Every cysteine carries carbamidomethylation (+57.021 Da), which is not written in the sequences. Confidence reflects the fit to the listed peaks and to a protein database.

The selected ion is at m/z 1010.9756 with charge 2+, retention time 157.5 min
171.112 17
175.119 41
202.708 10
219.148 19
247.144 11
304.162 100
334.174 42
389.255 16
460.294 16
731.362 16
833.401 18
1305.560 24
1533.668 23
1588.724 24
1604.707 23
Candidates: none found

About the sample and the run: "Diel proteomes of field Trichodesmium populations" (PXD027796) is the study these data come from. Field populations of the nitrogen-fixing cyanobacterium Trichodesmium were sampled over a diel cycle in the subtropical Atlantic to follow day-night oscillations of the proteome. Colonies were collected in biological triplicate at several time points, and the study asks how photosynthesis and nitrogen fixation can occur together during the day. The sample: organism: Trichodesmium; material: colonies of mixed morphology; setting: open ocean surface, subtropical Atlantic; extract: SDS protein extract, tryptic digest. For digestion, trypsin was used. The instrument used was Q Exactive HF.